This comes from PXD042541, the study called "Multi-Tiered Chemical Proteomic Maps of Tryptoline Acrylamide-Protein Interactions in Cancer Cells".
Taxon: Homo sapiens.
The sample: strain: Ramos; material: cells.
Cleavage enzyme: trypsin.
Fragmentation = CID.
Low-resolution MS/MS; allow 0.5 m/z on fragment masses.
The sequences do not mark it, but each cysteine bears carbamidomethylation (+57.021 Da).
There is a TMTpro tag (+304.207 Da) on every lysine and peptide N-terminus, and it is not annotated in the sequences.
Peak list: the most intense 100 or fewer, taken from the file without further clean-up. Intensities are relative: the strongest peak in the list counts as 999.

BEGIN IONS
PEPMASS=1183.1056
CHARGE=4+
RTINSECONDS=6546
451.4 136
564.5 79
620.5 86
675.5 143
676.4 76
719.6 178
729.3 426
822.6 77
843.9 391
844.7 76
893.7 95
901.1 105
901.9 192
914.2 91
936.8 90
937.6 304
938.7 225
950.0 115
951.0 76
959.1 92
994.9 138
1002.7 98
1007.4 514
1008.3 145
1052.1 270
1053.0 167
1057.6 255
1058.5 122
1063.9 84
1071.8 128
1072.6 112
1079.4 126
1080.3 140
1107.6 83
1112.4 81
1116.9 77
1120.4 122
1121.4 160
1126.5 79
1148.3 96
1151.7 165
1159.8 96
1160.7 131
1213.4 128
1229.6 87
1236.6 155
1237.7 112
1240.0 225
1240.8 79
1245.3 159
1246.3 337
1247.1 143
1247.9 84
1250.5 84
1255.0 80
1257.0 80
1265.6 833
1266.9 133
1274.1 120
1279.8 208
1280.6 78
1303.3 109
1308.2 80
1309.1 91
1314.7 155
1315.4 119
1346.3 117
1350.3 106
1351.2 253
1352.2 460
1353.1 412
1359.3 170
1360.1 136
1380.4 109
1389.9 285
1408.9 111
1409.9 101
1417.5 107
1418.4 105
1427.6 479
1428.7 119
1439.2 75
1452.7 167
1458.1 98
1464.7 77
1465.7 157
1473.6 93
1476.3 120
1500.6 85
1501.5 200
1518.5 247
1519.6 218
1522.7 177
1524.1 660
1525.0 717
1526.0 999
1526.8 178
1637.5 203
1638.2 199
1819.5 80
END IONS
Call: PTGDFDSKPSWADQ[Deamidated]VEEEGEDDKCVTSELLK
Conf.: 35%
Other possibilities: PTGDFDSKPSWADQVEEEGEDDKCVTSELLK via the M+1 peak, probability 5%; something unlisted, probability 60%
Observed mass: 4728.393 Da
Fragment annotation for the leading candidate: 451.4 -> y1+; 564.5 -> y2+; 675.5 -> b4+; 676.4 -> b4+ iso1; 729.3 -> b8++; 822.6 -> b5+; 843.9 -> y9++; 893.7 -> y5+; 914.2 -> b11++; 937.6 -> b6+; 938.7 -> b6+ iso1; 1007.4 -> b13++; 1071.8 -> b14++; 1121.4 -> b15++; 1159.8 -> b23+++; 1245.3 -> y16++; 1246.3 -> b25+++; 1250.5 -> b17++; 1314.7 -> b18++; 1359.3 -> y18++; 1452.7 -> y20++; 1522.7 -> b22++; 1637.5 -> y23++